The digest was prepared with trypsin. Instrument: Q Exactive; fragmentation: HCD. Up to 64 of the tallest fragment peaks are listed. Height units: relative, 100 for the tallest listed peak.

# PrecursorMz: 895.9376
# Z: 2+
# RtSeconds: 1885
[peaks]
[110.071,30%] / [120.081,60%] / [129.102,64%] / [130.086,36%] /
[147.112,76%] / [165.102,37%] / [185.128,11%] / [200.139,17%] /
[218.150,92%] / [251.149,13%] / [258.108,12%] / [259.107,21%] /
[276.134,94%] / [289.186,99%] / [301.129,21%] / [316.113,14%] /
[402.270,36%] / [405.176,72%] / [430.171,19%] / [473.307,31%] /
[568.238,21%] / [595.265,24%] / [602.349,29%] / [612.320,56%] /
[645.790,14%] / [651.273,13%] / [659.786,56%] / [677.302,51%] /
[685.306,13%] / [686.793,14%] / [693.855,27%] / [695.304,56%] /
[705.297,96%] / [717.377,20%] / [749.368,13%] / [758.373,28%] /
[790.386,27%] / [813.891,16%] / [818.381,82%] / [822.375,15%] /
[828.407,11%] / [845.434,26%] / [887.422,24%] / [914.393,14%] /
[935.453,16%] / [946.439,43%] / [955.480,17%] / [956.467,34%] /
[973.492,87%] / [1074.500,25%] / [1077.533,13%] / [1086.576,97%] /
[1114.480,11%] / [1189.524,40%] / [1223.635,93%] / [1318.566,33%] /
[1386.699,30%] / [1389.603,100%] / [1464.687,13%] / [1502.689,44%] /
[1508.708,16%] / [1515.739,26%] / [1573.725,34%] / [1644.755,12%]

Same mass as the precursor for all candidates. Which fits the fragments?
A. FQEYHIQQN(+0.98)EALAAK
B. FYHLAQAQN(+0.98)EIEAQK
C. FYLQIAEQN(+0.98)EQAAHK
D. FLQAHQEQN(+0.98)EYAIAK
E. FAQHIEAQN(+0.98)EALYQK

The answer is FQEYHIQQN(+0.98)EALAAK, option A. In terms of matched b and y ions, the counts are 32 for A, 4 for B, 2 for C, 7 for D and 2 for E.

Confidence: 0.99
Annotated peaks:
1389.603  b11
289.186  y3
1086.576  y10
705.297  b5
276.134  b2
1223.635  y11
218.150  y2
973.492  y9
818.381  b6
147.112  y1
405.176  b3
129.102  y1-H2O
120.081  imm. F
695.304  b11^2
612.320  y11^2
659.786  b10^2
677.302  a5
1502.689  b12
946.439  b7
1189.524  b9
402.270  y4
130.086  y1-NH3
956.467  y9-NH3
1573.725  b13
1318.566  b10
473.307  y5
1386.699  y12
110.071  imm. H
602.349  y6
758.373  y13^2
790.386  a6
693.855  y12^2
845.434  y8
1515.739  y13
1074.500  b8
887.422  parent-NH3^2
595.265  b9^2
259.107  b2-NH3
301.129  internal YH
568.238  b4
717.377  y7
430.171  internal EYH
955.480  y9-H2O
200.139  y2-H2O
686.793  b11-NH3^2
316.113  internal N(+0.98)EA
651.273  b10-NH3^2
251.149  internal HI
749.368  y13-H2O^2
258.108  internal QE
1644.755  b14
828.407  y8-NH3
185.128  internal AL